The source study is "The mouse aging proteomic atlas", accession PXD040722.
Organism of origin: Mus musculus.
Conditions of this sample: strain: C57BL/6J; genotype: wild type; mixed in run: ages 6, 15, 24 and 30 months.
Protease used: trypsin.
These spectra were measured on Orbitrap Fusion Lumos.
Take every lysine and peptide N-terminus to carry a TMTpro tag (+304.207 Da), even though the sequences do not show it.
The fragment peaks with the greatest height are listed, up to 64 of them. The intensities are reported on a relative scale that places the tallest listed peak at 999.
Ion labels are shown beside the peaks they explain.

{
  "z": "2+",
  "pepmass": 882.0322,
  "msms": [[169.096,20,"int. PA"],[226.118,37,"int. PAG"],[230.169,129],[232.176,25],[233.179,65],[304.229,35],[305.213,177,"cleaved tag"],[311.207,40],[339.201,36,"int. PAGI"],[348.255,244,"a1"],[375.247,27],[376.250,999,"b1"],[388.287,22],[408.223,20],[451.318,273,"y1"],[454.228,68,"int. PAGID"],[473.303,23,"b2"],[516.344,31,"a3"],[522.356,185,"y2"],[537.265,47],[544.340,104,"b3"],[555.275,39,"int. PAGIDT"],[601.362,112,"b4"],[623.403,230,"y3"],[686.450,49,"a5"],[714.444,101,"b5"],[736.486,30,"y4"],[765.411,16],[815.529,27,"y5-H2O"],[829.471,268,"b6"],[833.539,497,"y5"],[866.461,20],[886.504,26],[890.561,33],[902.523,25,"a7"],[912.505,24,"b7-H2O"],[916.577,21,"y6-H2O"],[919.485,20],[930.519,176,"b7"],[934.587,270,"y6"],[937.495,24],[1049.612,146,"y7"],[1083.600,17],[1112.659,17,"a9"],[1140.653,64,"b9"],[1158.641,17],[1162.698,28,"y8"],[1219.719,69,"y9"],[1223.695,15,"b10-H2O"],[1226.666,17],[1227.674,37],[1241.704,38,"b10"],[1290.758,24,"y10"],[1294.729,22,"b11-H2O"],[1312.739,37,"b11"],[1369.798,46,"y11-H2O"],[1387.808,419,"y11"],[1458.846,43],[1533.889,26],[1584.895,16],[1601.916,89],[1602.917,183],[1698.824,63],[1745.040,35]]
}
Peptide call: APAGIDTPLTAK
P(correct): 99%
Other possibilities: none
Elemental formula: C67[13C]14H137N15[15N]4O23 | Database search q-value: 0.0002 | Taxon: Mus musculus